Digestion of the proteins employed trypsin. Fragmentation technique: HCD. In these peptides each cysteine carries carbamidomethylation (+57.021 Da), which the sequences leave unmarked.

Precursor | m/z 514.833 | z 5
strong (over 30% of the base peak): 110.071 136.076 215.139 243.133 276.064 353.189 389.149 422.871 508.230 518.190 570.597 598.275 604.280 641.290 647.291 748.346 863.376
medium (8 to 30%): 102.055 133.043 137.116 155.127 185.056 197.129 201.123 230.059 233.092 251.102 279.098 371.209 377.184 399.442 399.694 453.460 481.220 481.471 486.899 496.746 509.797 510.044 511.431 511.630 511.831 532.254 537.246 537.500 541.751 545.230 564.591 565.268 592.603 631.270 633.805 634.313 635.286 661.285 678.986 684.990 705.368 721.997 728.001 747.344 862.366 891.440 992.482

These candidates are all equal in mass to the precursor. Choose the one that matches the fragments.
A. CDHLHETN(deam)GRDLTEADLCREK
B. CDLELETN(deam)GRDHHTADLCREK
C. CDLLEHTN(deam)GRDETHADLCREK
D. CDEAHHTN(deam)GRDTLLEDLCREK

Selected: B, CDLELETN(deam)GRDHHTADLCREK. Matched b and y fragment ions: 4 for A, 19 for B, 10 for C and 3 for D.

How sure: 0.95
Marked peaks: 102.06: imm E; 110.07: imm H; 133.04: a1; 276.06: b2; 353.19: y5++; 377.18: y9+++; 389.15: b3; 422.87: y10+++; 496.75: y8++; 511.43: prec-NH3^5; 511.63: prec-NH3^5 13C; 511.83: prec-NH3^5 13C2; 518.19: b4; 532.25: y13+++; 565.27: y9++; 570.60: y14+++; 604.28: y15+++; 631.27: b5; 633.81: y10++; 634.31: y10++ 13C; 647.29: y16+++; 684.99: y17+++; 705.37: y5; 728.00: y18+++; 891.44: y7; 992.48: y8